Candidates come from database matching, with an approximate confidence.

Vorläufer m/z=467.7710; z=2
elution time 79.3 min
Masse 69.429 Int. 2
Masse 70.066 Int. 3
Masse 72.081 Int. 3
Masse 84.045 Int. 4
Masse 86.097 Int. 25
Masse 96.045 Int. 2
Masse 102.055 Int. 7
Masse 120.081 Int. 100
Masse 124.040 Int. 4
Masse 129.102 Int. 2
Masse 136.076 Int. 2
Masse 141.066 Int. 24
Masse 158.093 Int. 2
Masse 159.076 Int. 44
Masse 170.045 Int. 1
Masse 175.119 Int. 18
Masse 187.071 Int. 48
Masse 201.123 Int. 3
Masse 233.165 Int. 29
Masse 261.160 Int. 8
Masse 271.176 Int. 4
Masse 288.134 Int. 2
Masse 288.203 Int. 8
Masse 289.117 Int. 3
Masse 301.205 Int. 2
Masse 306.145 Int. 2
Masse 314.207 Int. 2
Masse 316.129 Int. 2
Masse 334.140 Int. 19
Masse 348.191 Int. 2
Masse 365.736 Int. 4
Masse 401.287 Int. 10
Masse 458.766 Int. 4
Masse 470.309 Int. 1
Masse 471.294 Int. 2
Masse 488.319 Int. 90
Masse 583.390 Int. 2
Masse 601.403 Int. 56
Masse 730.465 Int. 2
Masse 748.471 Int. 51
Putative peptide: GEFLSLIR (prob. 0.99)
Monoisotopic mass: 933.5284 Da | Share of listed intensity explained: 92% | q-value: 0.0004 | Observed mass: 933.527 Da | Order taken from the database: G1-E2
Identified fragments: 175.12 [y1]; 288.20 [y2]; 401.29 [y3]; 488.32 [y4]; 601.40 [y5]; 301.21 [y5^2]; 748.47 [y6]; 187.07 [b2]; 334.14 [b3]; 158.09 [y1-17]; 271.18 [y2-17]; 470.31 [y4-18]; 471.29 [y4-17]; 583.39 [y5-18]; 730.47 [y6-18]; 365.74 [y6-18^2]; 316.13 [b3-18]; 159.08 [a2]; 306.15 [a3]; 458.77 [p-18^2]; 201.12 [int. LS]; 233.17 [int. FL-28]; 261.16 [int. FL]; 314.21 [int. LSL]; 348.19 [int. FLS]; 84.05 [imm(E-18)]; 86.10 [imm(L/I)]; 102.06 [imm(E)]; 120.08 [imm(F)]

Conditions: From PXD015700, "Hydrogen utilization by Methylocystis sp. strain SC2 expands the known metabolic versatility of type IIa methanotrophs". Species of origin: Methylocystis hydrogenophila. Sample details: strain: SC2; material: cells. The proteins were cleaved with trypsin. Instrument for these spectra: Q Exactive.